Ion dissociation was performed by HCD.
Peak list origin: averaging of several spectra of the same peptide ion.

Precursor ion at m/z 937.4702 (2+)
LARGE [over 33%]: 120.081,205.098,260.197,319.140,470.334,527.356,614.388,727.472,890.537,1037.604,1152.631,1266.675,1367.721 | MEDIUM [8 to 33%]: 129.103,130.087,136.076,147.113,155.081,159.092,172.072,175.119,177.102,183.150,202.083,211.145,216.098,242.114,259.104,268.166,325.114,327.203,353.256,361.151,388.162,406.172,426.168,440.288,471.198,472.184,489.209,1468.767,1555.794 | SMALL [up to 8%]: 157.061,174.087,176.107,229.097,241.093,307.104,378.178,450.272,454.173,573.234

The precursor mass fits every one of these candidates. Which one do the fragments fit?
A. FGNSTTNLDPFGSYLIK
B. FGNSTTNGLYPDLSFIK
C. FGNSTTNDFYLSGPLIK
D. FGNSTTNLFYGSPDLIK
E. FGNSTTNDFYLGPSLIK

C, peptide FGNSTTNDFYLSGPLIK. Matched b and y fragment ions: 10 for A, 10 for B, 16 for C, 10 for D and 14 for E.

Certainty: very strong
Matched peaks: 120.081 is immonium F | 129.103 is y1-H2O | 130.087 is y1-NH3 | 136.076 is immonium Y | 147.113 is y1 | 155.081 is int(GP) | 172.072 is int(GN) | 174.087 is int(NS-CO) | 177.102 is a2 | 183.150 is int(PL-CO) | 202.083 is int(NS) | 205.098 is b2 | 211.145 is int(PL) | 216.098 is int(TN) | 241.093 is int(GNS-H2O) | 242.114 is int(SGP) | 259.104 is int(GNS) | 260.197 is y2 | 268.166 is int(GPL) | 319.140 is b3 | 378.178 is a4 | 388.162 is b4-H2O | 406.172 is b4 | 426.168 is int(DFY) | 470.334 is y4 | 489.209 is b5-H2O | 527.356 is y5 | 614.388 is y6 | 727.472 is y7 | 890.537 is y8 | 1037.604 is y9 | 1152.631 is y10 | 1266.675 is y11 | 1367.721 is y12 | 1468.767 is y13 | 1555.794 is y14